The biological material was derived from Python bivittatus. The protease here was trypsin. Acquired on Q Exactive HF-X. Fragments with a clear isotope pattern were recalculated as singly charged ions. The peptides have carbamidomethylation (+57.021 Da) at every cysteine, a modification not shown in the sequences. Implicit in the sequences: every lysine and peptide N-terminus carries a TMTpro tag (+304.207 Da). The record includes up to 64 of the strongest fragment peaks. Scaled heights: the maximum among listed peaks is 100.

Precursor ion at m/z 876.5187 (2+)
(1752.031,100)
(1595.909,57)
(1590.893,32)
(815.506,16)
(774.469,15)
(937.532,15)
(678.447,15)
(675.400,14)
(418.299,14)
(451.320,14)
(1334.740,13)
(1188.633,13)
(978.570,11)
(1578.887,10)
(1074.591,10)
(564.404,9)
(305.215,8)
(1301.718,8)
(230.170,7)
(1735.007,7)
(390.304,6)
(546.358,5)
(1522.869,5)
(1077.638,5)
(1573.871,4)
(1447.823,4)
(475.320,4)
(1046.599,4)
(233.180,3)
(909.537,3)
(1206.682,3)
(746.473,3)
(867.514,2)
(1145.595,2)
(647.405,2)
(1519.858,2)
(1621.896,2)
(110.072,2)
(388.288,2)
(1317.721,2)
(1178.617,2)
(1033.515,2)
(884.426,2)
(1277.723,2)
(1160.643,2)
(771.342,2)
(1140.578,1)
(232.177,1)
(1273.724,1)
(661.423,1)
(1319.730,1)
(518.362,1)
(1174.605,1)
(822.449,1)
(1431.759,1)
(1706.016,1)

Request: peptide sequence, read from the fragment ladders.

From precursor m/z 876.5187 and charge 2+, the neutral mass comes to 1751.023 Da.

y ladder as read from the C-terminus, with water plus a proton (19.018) as the base:
y1 451.320: +432.302 = K(+304.21)
y2 564.404: +113.084 = L/I
y3 678.447: +114.043 = N
y4 815.506: +137.059 = H
y5 978.570: +163.064 = Y
y6 1077.638: +99.068 = V
y7 1206.682: +129.044 = E
y8 1277.723: +71.041 = A
y9 1334.740: +57.017 = G
Last y ion to whole peptide (MH+): 417.29 = L/I with the terminal +304.21

Stepping through the b ions from the N-terminus, beginning from a proton (1.007):
b1 418.299: +417.292 = L/I with the terminal +304.21
b2 475.320: +57.021 = G
b3 546.358: +71.038 = A
b4 675.400: +129.042 = E
b5 774.469: +99.069 = V
b6 937.532: +163.063 = Y
b7 1074.591: +137.059 = H
b8 1188.633: +114.042 = N
b9 1301.718: +113.085 = L/I
Step from the final b ion to the whole peptide (MH+ - H2O): 432.30 = K(+304.21)

IGAEVYHNLK is the matched peptide, and its calculated mass is 1751.023 Da. Note that the steps do not separate L from I.

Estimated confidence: almost certain
Labelled peaks: 110.072 = imm H, 305.215 = whole tag, 390.304 = a_1, 418.299 = b_1, 451.320 = y_1, 475.320 = b_2, 518.362 = a_3, 546.358 = b_3, 564.404 = y_2, 647.405 = a_4, 661.423 = y_3-NH3, 675.400 = b_4, 678.447 = y_3, 746.473 = a_5, 774.469 = b_5, 815.506 = y_4, 867.514 = precursor-H2O²⁺, 909.537 = a_6, 937.532 = b_6, 978.570 = y_5, 1046.599 = a_7, 1074.591 = b_7, 1077.638 = y_6, 1160.643 = a_8, 1188.633 = b_8, 1206.682 = y_7, 1273.724 = a_9, 1277.723 = y_8, 1301.718 = b_9, 1317.721 = y_9-NH3, 1334.740 = y_9, 1752.031 = precursor